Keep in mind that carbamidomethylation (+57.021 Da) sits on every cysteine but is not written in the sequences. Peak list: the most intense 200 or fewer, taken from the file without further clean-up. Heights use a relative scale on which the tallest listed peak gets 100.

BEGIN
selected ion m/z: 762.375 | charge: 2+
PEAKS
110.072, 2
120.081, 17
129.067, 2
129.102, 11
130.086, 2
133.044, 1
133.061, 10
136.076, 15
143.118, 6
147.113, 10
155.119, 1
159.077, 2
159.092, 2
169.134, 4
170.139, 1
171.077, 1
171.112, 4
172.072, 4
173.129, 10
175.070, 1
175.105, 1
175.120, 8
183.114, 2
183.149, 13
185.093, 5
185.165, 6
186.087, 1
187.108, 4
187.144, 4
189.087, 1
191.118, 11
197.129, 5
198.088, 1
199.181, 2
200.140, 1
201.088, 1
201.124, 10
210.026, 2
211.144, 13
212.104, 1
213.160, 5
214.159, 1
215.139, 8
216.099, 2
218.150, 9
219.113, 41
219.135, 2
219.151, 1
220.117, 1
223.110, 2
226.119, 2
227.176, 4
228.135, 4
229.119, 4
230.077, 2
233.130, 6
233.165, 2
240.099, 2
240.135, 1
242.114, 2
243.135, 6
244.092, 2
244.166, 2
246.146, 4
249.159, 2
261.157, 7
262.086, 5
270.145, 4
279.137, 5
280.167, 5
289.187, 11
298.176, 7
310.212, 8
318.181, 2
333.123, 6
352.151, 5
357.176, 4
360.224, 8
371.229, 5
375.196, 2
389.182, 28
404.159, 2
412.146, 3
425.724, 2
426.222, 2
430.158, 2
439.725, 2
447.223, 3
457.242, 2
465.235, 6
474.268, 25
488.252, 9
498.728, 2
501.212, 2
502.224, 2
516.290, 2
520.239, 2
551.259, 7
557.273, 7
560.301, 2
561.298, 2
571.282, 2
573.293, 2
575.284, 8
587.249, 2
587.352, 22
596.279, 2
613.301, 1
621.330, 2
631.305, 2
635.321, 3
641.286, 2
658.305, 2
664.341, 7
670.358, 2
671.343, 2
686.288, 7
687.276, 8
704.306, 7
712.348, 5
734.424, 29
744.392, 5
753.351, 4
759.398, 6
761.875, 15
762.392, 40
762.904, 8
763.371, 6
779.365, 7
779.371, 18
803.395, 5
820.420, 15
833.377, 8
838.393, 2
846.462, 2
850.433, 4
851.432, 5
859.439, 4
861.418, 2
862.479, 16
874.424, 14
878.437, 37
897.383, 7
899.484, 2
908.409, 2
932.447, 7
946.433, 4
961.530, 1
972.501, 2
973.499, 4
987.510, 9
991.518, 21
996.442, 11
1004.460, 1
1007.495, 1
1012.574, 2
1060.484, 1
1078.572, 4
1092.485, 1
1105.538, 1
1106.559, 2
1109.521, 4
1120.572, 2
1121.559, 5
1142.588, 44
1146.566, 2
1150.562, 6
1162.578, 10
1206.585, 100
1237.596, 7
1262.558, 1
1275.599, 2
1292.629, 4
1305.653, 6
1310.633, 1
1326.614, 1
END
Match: FAVPLVM[Oxidation]DM[Oxidation]NINK (90%)
PTMs: oxidation on M7 and oxidation on M9
Chemical formula: C67H110N16O20S2
Calculated monoisotopic mass: 1522.7524 Da
Intensity explained: 27%
Bonds covered: 8 of 12
Annotated peaks:
120.08: Imm-F
129.10: y1-H2O+
130.09: y1-NH3+
147.11: y1+
191.12: a2+
219.11: b2+
220.12: b2+ M+1
261.16: y2+
310.21: internal VPL
318.18: b3+
498.73: y8++
635.32: y5+
833.38: y7-CH4SO+
897.38: y7+
932.45: y8-CH4SO+
996.44: y8+
1109.52: y9+
1142.59: y10-CH4SO+
1206.59: y10+
1305.65: y11+

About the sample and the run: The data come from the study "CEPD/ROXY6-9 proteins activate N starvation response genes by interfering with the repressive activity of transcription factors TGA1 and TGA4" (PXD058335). The sample material stems from Arabidopsis thaliana. Recorded for this sample: strain: Col-0; material: root; treatment: biotin 150 µM, 1 h; extract: streptavidin pull-down of biotinylated proteins. The proteins underwent trypsin digestion. Note that the instrument was Q Exactive HF. Fragment peaks have been charge-reduced to 1+ wherever their charge could be determined.